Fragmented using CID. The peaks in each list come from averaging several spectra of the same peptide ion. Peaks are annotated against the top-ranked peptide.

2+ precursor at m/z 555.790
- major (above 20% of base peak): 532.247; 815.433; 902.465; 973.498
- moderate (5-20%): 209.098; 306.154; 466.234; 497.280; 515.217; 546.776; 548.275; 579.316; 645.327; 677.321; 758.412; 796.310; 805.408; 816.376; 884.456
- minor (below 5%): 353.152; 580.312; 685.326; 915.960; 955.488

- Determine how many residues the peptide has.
  The peptide has 10 residues.

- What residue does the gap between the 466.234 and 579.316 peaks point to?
  Observed difference: 113.082. Matching residue: leucine or isoleucine (L/I). Residue mass: 113.084.

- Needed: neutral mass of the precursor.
  M = (m/z − 1.00728) × 2 = 1109.565 Da.

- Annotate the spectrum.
  306.154: y2 +MR; 532.247: y4 +PE; 645.327: y5 +L; 758.412: y6 +L; 815.433: y7 +G; 902.465: y8 +S; 973.498: y9 +A; 209.098: b2 +HA; 353.152: b4 +SG; 466.234: b5 +L; 579.316: b6 +L; 805.408: b8 +PE; 515.217: y4-17; 884.456: y8-18; 955.488: y9-18; 546.776: parent-18^2; 580.312: b6+i

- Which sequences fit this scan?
  HASGLLPEMR 99%

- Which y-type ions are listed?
  y2, y4, y5, y6, y7, y8 and y9.